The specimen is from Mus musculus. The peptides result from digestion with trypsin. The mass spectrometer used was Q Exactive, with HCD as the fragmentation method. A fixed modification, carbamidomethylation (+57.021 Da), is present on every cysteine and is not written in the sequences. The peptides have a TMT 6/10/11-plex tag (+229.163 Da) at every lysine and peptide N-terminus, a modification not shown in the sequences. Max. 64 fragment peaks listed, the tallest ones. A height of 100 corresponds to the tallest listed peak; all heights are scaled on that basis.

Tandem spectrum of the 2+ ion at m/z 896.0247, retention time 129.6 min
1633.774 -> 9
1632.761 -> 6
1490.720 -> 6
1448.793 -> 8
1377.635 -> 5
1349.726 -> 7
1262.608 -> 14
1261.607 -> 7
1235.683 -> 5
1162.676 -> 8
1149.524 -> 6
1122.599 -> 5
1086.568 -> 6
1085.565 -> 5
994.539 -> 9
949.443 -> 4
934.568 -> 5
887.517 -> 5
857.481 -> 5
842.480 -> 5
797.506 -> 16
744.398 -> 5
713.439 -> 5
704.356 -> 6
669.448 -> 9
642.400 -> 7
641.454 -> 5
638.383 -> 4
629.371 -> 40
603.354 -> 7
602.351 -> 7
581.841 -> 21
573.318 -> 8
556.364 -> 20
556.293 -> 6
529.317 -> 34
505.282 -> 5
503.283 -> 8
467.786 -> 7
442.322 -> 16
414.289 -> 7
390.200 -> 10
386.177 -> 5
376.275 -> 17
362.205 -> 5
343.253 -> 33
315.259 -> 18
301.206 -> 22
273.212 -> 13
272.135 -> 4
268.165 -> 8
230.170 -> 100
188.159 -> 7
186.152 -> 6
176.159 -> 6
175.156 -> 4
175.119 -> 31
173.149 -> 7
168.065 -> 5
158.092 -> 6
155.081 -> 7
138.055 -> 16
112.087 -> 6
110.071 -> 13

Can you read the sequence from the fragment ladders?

The precursor ion (m/z 896.0247, charge 2+) has a neutral mass of 1790.035 Da.

Beginning at water plus a proton (19.018), read the y ions from the C-terminus:
y1 175.119: +156.101 = R
y? 629.371: +454.252 = a gap, not read here
y? 744.398: +115.027 = D
y? 857.481: +113.083 = L/I
y? 994.539: +137.058 = H
y? 1122.599: +128.060 = Q
y? 1235.683: +113.084 = L/I
y? 1349.726: +114.043 = N
y? 1448.793: +99.067 = V
From the final y ion to the full peptide (MH+): 342.25 = L/I with the terminal +229.16

b series, N-terminal residue first, counted from a proton (1.007):
b1 343.253: +342.246 = L/I with the terminal +229.16
b2 442.322: +99.069 = V
b3 556.364: +114.042 = N
b4 669.448: +113.084 = L/I
b5 797.506: +128.058 = Q
b6 934.568: +137.062 = H
b8 1162.676: +228.108 = a gap that could be D + L/I, or E + V, or M + P

Combined: LVNLQHLD{454.252}R. These steps give only the mass of each gap. Each L may be isoleucine.

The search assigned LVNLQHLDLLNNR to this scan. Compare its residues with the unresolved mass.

454.252 = LLNN (calculated 454.254)
Peptide mass: 1790.037 Da (calculated).

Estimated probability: 99%
Peak annotations:
y1: 175.119
y5: 629.371
y6: 744.398
y7: 857.481
y8: 994.539
y9: 1122.599
y10: 1235.683
y11: 1349.726
y12: 1448.793
b1: 343.253
b2: 442.322
b3: 556.364
b4: 669.448
b5: 797.506
b6: 934.568
b6(2+): 467.786
b8: 1162.676
b8(2+): 581.841
b9(2+): 638.383
y1-NH3: 158.092
y2-NH3: 272.135
y3-NH3: 386.177
a1: 315.259
a4: 641.454
parent-NH3(2+): 887.517
imm(H): 110.071
imm(R-NH3): 112.087
tag ion: 230.170